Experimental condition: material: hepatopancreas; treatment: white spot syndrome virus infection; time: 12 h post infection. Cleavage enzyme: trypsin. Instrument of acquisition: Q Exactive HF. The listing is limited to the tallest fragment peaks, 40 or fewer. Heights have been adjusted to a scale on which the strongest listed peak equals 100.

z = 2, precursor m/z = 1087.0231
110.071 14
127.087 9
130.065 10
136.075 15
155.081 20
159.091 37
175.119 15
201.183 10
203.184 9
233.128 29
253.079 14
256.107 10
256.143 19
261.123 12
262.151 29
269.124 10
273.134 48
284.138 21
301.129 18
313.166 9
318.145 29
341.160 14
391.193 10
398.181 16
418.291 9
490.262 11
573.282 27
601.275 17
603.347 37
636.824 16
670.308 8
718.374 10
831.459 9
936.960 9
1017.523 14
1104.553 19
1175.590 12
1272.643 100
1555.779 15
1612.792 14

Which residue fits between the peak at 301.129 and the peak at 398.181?
That is a gap of 97.052, so it matches proline (P) (residue mass 97.053).

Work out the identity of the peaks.
| m/z | ion |
|---|---|
| 175.119 | y_1 |
| 262.151 | y_2 |
| 391.193 | y_3 |
| 490.262 | y_4 |
| 603.347 | y_5 |
| 718.374 | y_6 |
| 831.459 | y_7 |
| 1017.523 | y_9 |
| 1104.553 | y_10 |
| 1175.590 | y_11 |
| 1272.643 | y_12 |
| 636.824 | y_12(2+) |
| 1555.779 | y_14 |
| 1612.792 | y_15 |
| 936.960 | y_17(2+) |
| 301.129 | b_2 |
| 398.181 | b_3 |
| 273.134 | a_2 |
| 127.087 | internal-GP-CO |
| 155.081 | internal-GP |
| 233.128 | internal-PY-CO |
| 256.143 | internal-WP-CO |
| 261.123 | internal-PY |
| 284.138 | internal-WP |
| 318.145 | internal-PYG |
| 341.160 | internal-GPW |
| 601.275 | internal-PYGPW |
| 136.075 | imm(Y) |
| 159.091 | imm(W) |

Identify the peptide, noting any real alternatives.
NWPYGPWPASGEIDIVESR, near certain, 99%

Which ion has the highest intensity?
The identity of the m/z 1272.643 peak is y_12: the last 12 residues (PASGEIDIVESR), charge 1+.

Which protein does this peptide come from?
Lipopolysaccharide and beta-1,3-glucan binding protein (C7M84_006196, A0A423TFI6), residues 17 to 35.

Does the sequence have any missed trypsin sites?
Count: 0.

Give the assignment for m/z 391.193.
What appears at m/z 391.193 is y_3, namely the last 3 residues (ESR), charge 1+.